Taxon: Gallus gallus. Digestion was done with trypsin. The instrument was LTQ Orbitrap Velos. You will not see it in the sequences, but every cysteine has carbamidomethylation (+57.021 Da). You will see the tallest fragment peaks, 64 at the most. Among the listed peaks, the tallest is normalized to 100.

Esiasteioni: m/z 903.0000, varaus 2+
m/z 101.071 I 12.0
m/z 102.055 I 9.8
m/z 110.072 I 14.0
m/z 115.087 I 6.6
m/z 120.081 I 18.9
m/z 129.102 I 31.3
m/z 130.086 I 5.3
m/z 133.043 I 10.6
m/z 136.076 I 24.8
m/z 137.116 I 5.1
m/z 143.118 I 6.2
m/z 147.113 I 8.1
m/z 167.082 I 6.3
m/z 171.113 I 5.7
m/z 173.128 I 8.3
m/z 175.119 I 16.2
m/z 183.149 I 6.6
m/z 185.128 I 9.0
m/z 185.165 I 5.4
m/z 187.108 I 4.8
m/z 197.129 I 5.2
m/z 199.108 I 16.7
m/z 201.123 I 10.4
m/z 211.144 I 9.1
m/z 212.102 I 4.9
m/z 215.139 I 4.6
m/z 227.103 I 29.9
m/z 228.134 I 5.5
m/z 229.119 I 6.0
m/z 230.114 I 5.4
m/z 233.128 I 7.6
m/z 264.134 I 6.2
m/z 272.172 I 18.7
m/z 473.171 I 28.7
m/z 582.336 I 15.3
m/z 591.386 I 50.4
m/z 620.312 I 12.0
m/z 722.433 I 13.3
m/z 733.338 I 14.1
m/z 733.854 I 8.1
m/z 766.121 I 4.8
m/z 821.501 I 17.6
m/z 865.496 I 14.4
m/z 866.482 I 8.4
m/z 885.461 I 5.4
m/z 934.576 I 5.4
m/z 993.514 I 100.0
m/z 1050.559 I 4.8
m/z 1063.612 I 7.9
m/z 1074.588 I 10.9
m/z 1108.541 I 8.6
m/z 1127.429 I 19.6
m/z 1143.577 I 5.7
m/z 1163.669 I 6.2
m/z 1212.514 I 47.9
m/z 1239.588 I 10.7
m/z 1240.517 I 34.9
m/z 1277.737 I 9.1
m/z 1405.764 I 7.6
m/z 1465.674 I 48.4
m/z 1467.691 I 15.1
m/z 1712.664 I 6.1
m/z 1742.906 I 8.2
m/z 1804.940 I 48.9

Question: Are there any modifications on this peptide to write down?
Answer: Yes, this peptide carries a heavy SILAC label on R16.

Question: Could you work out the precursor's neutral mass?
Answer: 1803.985 Da, from (m/z − 1.00728) × 2.

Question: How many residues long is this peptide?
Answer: The peptide is 16 residues long.

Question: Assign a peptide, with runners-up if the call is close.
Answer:
#1 LGTQQNTQIVMPPLVR(+10), probability 99%

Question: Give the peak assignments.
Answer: y5 591.386, y7 821.501, y10++ 582.336, y6 722.433, imm Q 101.071, y11 1277.737, y1 185.128, y12 1405.764, a2 143.118, y10 1163.669, b2 171.113, y8 934.576

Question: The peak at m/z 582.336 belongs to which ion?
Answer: It is y10++ at m/z 582.336: the last 10 residues (TQIVMPPLVR), charge 2+.

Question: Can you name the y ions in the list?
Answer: y1, y5, y6, y7, y8, y10, y11 and y12.

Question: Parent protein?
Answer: GATA zinc finger domain containing 2A (GATAD2A, A0A1D5PFQ6), residues 231 to 246 (other genes whose proteins hold it: 1).

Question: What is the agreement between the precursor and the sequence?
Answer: Theoretical m/z 903.0025; mass error -2.8 ppm.